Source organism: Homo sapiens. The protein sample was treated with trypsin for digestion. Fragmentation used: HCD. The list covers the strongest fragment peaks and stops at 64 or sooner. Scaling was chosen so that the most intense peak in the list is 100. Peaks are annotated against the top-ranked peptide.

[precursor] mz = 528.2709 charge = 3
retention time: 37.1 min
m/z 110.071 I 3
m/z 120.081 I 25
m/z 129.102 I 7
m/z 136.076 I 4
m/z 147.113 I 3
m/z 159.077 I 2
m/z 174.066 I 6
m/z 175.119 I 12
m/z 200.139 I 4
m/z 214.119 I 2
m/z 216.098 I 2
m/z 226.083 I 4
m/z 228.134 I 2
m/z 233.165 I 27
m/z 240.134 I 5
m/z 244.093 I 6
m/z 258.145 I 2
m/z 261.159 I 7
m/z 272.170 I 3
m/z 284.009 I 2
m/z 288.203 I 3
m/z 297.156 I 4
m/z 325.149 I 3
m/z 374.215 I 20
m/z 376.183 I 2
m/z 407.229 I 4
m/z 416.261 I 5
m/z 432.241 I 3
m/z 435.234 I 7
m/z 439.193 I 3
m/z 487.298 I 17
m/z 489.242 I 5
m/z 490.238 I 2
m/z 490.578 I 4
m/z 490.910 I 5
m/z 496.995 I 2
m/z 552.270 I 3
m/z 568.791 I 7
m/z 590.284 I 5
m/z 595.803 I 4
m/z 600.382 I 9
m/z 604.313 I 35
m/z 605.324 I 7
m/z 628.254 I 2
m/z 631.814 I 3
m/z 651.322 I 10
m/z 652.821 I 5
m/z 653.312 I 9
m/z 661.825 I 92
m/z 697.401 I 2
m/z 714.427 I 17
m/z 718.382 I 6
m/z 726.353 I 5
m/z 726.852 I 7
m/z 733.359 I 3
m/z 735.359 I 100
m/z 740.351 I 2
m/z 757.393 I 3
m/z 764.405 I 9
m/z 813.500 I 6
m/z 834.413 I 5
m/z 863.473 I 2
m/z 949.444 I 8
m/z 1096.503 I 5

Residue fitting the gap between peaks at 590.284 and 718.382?
A difference of 128.098 is observed; it matches lysine (K), residue mass 128.095.

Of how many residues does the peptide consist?
The peptide is 13 residues long.

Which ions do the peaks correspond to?
y1 = 175.119; y3 = 374.215; y4 = 489.242; y5 = 590.284; y6 = 718.382; y9^2+ = 568.791; y10^2+ = 604.313; y11^2+ = 661.825; y12^2+ = 735.359; y12^3+ = 490.578; b2 = 261.159; b3 = 376.183; y10-NH3^2+ = 595.803; y11-H2O^2+ = 652.821; y11-NH3^2+ = 653.312; y12-H2O^2+ = 726.353; y12-NH3^2+ = 726.852; b6-NH3 = 733.359; b11-H2O^2+ = 631.814; a2 = 233.165; internal-DAFR = 490.238; immonium F = 120.081; y12^3+ isotope = 490.910

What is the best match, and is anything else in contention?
{"IFDAFRDKTDAQR": "99%"}